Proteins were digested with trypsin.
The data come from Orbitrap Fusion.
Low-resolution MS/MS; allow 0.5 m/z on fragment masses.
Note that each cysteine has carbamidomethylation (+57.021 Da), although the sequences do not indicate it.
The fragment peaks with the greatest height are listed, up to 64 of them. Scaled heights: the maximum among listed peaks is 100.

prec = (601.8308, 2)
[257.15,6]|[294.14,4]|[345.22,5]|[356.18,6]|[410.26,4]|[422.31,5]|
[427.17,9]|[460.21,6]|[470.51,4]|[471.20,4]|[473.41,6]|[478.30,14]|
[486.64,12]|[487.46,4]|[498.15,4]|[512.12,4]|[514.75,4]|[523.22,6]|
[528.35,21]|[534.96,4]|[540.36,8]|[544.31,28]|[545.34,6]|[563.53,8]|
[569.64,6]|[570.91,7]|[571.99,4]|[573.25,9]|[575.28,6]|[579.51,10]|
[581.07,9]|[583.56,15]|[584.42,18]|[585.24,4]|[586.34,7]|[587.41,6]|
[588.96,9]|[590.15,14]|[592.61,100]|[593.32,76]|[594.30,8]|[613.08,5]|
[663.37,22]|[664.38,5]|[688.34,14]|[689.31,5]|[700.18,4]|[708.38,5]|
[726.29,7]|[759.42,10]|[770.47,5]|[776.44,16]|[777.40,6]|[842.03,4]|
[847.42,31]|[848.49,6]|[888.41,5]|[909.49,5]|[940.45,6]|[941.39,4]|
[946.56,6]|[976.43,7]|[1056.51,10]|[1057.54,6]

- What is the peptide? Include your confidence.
  ANAVALANALM(ox)K [confident, 99%]

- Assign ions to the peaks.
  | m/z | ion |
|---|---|
| 257.15 | b3 |
| 294.14 | y2 |
| 356.18 | b4 |
| 410.26 | b5-NH3 |
| 427.17 | b5 |
| 460.21 | y4-H2O |
| 478.30 | y4 |
| 523.22 | b6-NH3 |
| 540.36 | b6 |
| 575.28 | y5-NH3 |
| 592.61 | precursor-H2O(2+) |
| 663.37 | y6 |
| 664.38 | y6 isotope |
| 708.38 | b8-NH3 |
| 759.42 | y7-NH3 |
| 776.44 | y7 |
| 777.40 | y7 isotope |
| 847.42 | y8 |
| 848.49 | y8 isotope |
| 909.49 | b10 |
| 946.56 | y9 |
| 1056.51 | b11 |
| 1057.54 | b11 isotope |

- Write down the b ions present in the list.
  b3, b4, b5, b6, b10 and b11.

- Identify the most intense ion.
  m/z 592.61, ion precursor-H2O(2+), the whole peptide after loss of water.

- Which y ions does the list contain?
  y2, y4, y6, y7, y8 and y9.

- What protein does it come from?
  Serine hydroxymethyltransferase (KP509_16G071800, A0A8T2T1R5), residues 322 to 333.